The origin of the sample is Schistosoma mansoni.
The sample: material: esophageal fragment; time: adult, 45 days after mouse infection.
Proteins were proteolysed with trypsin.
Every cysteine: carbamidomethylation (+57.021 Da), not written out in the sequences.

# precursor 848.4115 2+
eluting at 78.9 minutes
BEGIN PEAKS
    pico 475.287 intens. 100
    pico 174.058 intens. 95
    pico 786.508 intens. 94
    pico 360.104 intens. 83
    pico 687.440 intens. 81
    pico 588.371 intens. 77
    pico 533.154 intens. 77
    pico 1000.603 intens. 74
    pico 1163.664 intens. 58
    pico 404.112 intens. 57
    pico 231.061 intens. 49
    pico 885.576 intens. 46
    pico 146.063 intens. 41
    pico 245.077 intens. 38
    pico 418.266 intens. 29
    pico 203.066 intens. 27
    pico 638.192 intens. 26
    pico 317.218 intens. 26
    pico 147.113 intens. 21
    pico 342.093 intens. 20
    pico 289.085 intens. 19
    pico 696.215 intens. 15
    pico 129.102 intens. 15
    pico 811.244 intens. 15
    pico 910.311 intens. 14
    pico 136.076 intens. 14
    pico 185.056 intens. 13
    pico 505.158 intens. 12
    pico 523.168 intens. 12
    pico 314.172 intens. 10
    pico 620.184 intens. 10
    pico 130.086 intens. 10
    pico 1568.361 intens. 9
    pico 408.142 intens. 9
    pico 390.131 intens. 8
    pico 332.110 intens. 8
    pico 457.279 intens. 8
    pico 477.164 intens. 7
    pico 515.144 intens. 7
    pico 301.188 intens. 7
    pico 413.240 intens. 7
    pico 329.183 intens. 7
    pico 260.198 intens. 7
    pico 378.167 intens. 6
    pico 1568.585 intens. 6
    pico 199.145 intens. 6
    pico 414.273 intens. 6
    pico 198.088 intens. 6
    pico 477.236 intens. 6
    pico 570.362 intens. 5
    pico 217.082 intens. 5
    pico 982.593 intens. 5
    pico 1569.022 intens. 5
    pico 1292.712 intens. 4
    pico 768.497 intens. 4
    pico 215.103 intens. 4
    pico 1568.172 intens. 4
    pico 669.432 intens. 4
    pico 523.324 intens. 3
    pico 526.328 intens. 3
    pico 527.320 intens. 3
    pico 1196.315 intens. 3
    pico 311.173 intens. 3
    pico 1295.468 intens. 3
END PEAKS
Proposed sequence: (+42.01)-MDDEYDVVVLGTGLK
Confidence: firm, 99%
Modifications: acetylation on the N-terminus; Calculated mass: 1694.8073 Da; Error: +0.7 ppm; Backbone bonds with an ion: 14 of 14; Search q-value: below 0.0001; Taxon: Schistosoma mansoni; Measured neutral mass: 1694.808 Da; Stretches of unproven order: none
Marked peaks: 129.102: y1-H2O | 130.086: y1-NH3 | 136.076: imm Y | 146.063: a1 | 147.113: y1 | 174.058: b1 | 199.145: VV internal | 203.066: DD-CO internal | 215.103: DV internal | 217.082: DE-CO internal | 231.061: DD internal | 245.077: DE internal | 260.198: y2 | 289.085: b2 | 314.172: DVV internal | 317.218: y3 | 329.183: LGTG internal | 342.093: DDE-H2O internal | 360.104: DDE internal | 378.167: YDV internal | 390.131: DEY-H2O internal | 404.112: b3 | 408.142: DEY internal | 413.240: DVVV internal | 418.266: y4 | 457.279: y5-H2O | 475.287: y5 | 477.236: YDVV internal | 505.158: a4 | 515.144: b4-H2O | 523.168: DDEY internal | 533.154: b4 | 570.362: y6-H2O | 588.371: y6 | 669.432: y7-H2O | 687.440: y7 | 696.215: b5 | 768.497: y8-H2O | 786.508: y8 | 811.244: b6 | 885.576: y9 | 910.311: b7 | 982.593: y10-H2O | 1000.603: y10 | 1163.664: y11 | 1292.712: y12